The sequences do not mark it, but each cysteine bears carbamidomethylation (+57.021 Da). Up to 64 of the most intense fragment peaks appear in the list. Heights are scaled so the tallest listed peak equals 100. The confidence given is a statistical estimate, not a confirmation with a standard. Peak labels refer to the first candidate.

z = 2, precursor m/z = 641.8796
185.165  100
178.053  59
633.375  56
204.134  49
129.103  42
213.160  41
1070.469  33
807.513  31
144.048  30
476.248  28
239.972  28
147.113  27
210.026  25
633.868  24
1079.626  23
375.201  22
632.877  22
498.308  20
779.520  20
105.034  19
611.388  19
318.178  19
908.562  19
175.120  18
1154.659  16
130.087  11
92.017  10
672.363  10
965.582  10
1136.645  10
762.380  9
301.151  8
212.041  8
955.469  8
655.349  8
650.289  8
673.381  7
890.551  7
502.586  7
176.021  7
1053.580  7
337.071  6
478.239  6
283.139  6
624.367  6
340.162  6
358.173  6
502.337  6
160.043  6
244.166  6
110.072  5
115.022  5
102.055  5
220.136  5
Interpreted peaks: E immonium (102.055), y1-H2O (129.103), y1-NH3 (130.087), y1 (147.113), a2 (185.165), y2 (204.134), b2 (213.160), y3-NH3 (301.151), y3 (318.178), y4-NH3 (358.173), y4 (375.201), y5 (476.248), b4 (498.308), b5 (611.388), parent-H2O++ (632.877), y7-NH3 (655.349), y7 (672.363), a7 (779.520), b7 (807.513), b8-H2O (890.551), b8 (908.562), b9 (965.582), y10-NH3 (1053.580), b10 (1079.626), b11 (1136.645)
Call: VLERLPVTGNGK [very strong, 99%]
Calculated monoisotopic mass: 1281.7405 Da
Matched intensity: 56%
Backbone bonds with an ion: 8 of 11
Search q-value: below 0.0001
Protein: Pyochelin synthetase PchF (pchF, Q9HWG4)
Organism: Pseudomonas aeruginosa

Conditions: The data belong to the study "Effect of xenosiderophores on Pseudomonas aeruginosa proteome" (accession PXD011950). This one is from Pseudomonas aeruginosa PAO1. Recorded for this sample: strain: PAO1; material: cell lysate; medium: iron-starvation medium. Digestion: trypsin. Run on Q Exactive.